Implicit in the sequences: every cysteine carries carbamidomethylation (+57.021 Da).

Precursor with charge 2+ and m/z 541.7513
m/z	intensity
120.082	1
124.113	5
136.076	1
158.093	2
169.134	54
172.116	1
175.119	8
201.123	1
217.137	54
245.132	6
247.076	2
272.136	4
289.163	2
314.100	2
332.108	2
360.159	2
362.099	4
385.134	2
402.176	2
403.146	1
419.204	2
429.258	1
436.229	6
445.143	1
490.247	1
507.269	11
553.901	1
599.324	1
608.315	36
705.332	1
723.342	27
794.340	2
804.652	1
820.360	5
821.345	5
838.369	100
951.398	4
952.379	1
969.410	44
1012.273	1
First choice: IMDDTAFNR - 0.99
Calculated mass: 1081.4862 Da; Bonds covered: 8 of 8; From protein: Protein FAM135B (FAM135B, Q49AJ0); Organism: Homo sapiens; Order taken from the database: none
Ions assigned:
175.119 → y1
289.163 → y2
436.229 → y3
507.269 → y4
608.315 → y5
723.342 → y6
838.369 → y7
969.410 → y8
245.132 → b2
360.159 → b3
794.340 → b7
158.093 → y1-NH3
272.136 → y2-NH3
419.204 → y3-NH3
705.332 → y6-H2O
820.360 → y7-H2O
821.345 → y7-NH3
951.398 → y8-H2O
952.379 → y8-NH3
217.137 → a2
247.076 → int. MD
314.100 → int. DDT-H2O
332.108 → int. DDT
362.099 → int. MDD
403.146 → int. DDTA
120.082 → immonium F

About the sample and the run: Source organism: Homo sapiens. Fragmentation | HCD.